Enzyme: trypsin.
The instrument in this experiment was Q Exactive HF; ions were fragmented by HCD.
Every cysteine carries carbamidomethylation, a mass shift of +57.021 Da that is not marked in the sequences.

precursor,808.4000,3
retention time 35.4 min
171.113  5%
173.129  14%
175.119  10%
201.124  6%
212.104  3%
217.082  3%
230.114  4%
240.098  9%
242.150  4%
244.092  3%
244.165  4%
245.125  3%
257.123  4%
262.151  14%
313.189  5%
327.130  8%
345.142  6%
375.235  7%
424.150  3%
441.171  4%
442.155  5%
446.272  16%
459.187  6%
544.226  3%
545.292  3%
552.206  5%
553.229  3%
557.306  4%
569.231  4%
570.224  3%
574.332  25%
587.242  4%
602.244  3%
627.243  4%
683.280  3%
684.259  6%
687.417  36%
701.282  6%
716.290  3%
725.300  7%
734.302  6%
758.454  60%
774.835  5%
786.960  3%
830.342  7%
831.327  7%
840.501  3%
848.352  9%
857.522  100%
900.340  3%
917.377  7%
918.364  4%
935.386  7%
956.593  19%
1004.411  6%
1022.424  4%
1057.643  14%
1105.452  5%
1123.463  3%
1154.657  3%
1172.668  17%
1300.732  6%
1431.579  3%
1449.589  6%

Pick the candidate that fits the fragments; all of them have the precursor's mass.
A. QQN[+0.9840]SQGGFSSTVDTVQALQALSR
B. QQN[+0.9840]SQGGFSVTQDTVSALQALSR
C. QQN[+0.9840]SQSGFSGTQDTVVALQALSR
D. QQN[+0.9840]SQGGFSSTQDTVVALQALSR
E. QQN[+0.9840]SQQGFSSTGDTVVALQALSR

Candidate D: QQN[+0.9840]SQGGFSSTQDTVVALQALSR. Matched b and y fragment ions: 16 for A, 13 for B, 17 for C, 20 for D and 14 for E.

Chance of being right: 90%
Fragment matches:
- y1, 175.119
- y2, 262.151
- y3, 375.235
- y4, 446.272
- y5, 574.332
- y6, 687.417
- y7, 758.454
- y8, 857.522
- y9, 956.593
- y10, 1057.643
- y11, 1172.668
- y12, 1300.732
- b2, 257.123
- b4, 459.187
- b5, 587.242
- b7, 701.282
- b8, 848.352
- b9, 935.386
- b10, 1022.424
- b11, 1123.463
- y2-17, 245.125
- y5-17, 557.306
- y8-17, 840.501
- y11-18, 1154.657
- b2-17, 240.098
- b4-18, 441.171
- b4-17, 442.155
- b5-18, 569.231
- b5-17, 570.224
- b6-17, 627.243
- b7-18, 683.280
- b7-17, 684.259
- b8-18, 830.342
- b8-17, 831.327
- b9-18, 917.377
- b9-17, 918.364
- b10-18, 1004.411
- b11-18, 1105.452
- b14-18, 1449.589
- int. VA, 171.113
- int. TV-28, 173.129
- int. TV, 201.124
- int. TQ-18, 212.104
- int. DT, 217.082
- int. TQ, 230.114
- int. LQ, 242.150
- int. QN[+0.9840], 244.092
- int. ALQ, 313.189
- int. TQD-18, 327.130
- int. TQD, 345.142